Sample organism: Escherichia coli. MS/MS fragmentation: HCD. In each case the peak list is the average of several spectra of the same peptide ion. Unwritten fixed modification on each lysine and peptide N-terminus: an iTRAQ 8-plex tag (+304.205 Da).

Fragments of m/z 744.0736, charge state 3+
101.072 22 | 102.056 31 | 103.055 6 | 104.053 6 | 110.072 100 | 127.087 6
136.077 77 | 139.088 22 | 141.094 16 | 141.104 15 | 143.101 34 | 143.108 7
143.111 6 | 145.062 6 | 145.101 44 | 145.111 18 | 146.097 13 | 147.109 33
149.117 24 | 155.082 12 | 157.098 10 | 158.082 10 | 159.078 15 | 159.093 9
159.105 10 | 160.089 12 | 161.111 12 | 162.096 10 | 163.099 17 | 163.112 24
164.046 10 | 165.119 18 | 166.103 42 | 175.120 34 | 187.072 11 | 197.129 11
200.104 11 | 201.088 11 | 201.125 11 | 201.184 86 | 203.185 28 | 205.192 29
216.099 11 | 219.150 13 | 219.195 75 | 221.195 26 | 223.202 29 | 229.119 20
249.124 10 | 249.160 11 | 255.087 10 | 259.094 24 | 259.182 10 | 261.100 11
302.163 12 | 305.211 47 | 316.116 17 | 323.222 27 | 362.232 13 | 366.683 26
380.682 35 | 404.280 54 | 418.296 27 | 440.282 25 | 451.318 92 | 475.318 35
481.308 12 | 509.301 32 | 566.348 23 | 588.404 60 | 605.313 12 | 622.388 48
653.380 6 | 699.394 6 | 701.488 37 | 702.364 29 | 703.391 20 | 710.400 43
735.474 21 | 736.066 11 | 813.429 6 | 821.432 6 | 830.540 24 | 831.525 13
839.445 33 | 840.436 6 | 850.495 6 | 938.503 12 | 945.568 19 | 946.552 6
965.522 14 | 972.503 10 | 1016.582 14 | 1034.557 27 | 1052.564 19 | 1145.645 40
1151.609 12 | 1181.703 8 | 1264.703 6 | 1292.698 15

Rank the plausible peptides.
{"VALIEN(+0.98)AEFVEGSDK": "99%"}

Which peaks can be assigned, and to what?
102.056 is immonium E | 305.211 is tag ion | 316.116 is int. EN(+0.98)A | 404.280 is b1 | 451.318 is y1 | 475.318 is b2 | 566.348 is y2 | 588.404 is b3 | 653.380 is y3 | 701.488 is b4 | 710.400 is y4 | 821.432 is y5-H2O | 830.540 is b5 | 839.445 is y5 | 840.436 is y5 13C | 938.503 is y6 | 945.568 is b6 | 1016.582 is b7 | 1145.645 is b8 | 1264.703 is a9 | 1292.698 is b9

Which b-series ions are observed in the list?
b1, b2, b3, b4, b5, b6, b7, b8 and b9.

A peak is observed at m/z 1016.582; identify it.
m/z 1016.582 = b7; the first 7 residues (VALIENA), charge 1+.

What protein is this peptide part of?
Methionine--tRNA ligase (metG, P00959), residues 583 to 597.